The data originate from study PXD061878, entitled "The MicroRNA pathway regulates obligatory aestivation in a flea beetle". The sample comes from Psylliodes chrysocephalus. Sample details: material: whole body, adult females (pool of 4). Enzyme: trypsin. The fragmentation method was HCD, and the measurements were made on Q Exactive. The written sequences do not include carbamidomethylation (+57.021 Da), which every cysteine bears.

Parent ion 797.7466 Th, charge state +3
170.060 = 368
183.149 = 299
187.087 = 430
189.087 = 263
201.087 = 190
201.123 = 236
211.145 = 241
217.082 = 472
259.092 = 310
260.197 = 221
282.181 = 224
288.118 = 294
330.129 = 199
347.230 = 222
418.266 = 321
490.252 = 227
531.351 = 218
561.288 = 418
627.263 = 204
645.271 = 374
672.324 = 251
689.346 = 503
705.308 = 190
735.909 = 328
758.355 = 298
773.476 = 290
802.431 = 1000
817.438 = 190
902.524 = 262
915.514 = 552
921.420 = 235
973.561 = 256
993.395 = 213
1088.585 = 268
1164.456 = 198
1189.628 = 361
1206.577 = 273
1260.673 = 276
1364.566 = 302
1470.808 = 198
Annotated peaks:
m/z 347.230: y3 +TVK
m/z 418.266: y4 +A
m/z 531.351: y5 +I
m/z 773.476: y7 +EL
m/z 902.524: y8 +E
m/z 973.561: y9 +A
m/z 1088.585: y10 +D
m/z 1189.628: y11 +T
m/z 1260.673: y12 +A
m/z 1470.808: y14 +PL
m/z 735.909: y14²⁺
m/z 817.438: y15²⁺ +Y
m/z 217.082: b2 +SE
m/z 288.118: b3 +A
m/z 645.271: b6 +EEV
m/z 758.355: b7 +I
m/z 921.420: b8 +Y
m/z 201.123: y4-NH3²⁺
m/z 627.263: b6-H2O
m/z 189.087: a2
m/z 183.149: int(PL-CO)
m/z 201.087: int(EA)
m/z 211.145: int(PL)
m/z 259.092: int(EE)
m/z 282.181: int(PLA)
m/z 330.129: int(EAE)
Putative peptide: SEAEEVIYPLATDAEELIATVK (99%)
Modified residues: none
Calculated monoisotopic mass: 2390.2105 Da
Precursor error: +3.1 ppm
Bond coverage: 14 of 21
From protein: Fatty acyl-CoA reductase (PSYICH_LOCUS10074, A0A9P0D4R5)
Protein positions: 166-187
Protein's organism: Psylliodes chrysocephalus
Measured neutral mass: 2390.218 Da
Order not shown by the fragments: S1-E2, E4-V6, P9-L10, E16-L17, T20-K22